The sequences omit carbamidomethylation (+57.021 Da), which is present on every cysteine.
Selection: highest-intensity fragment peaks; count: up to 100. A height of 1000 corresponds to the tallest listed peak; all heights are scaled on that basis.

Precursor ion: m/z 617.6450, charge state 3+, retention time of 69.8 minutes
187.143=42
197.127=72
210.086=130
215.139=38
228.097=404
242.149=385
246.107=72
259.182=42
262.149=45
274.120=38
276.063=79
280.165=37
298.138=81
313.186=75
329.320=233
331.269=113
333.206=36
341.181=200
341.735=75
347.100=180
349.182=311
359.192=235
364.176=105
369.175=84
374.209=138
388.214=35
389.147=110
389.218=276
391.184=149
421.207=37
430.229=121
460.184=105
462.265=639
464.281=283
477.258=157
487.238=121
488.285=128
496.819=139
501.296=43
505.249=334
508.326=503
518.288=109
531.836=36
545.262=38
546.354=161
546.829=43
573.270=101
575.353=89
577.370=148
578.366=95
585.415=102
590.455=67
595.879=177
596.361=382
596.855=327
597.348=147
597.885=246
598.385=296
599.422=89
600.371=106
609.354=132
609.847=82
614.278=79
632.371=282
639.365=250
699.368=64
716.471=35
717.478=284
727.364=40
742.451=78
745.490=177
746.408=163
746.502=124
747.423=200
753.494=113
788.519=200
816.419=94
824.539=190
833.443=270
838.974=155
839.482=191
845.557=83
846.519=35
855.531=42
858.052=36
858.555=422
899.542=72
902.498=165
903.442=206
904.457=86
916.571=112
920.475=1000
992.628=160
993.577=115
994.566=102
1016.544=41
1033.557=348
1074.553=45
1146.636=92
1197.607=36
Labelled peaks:
| m/z | ion |
|---|---|
| 920.48 | y9 |
| 462.27 | y4 |
| 228.10 | b2-H2O |
| 1033.56 | y10 |
| 349.18 | y3 |
| 632.37 | y6 |
| 833.44 | y8 |
| 359.19 | b3 |
| 903.44 | y9-NH3 |
| 341.18 | b3-H2O |
| 347.10 | int(ADC) |
| 746.41 | y7 |
| 430.23 | b4 |
| 389.15 | int(DCL) |
| 460.18 | int(LADC) |
| 816.42 | y8-NH3 |
| 1146.64 | y11 |
| 575.35 | y5 |
| 246.11 | b2 |
| 262.15 | y2 |
| 1016.54 | y10-NH3 |
Candidate: [Carbamyl]-TTLADCLISSNGIISSR
How sure: 99%
PTMs: carbamylation on the N-terminus
Chemical formula: C75H131N23O29S
Precursor error: -3.9 ppm
Intensity explained: 32%
Source protein: Elongation factor-like GTPase 1 (EFL1, Q7Z2Z2)
Protein positions: 33-49
Precursor neutral mass: 1849.913 Da
Stretches of unproven order: T1-T2, D5-C6, S16-R17

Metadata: Sample source (organism): Homo sapiens. The sample: strain: BT-474; material: cultured breast cancer cells; extract: full proteome, hydrophilic strong anion exchange fractionation; fraction: 4. Cleaved with trypsin. Frag. method: HCD.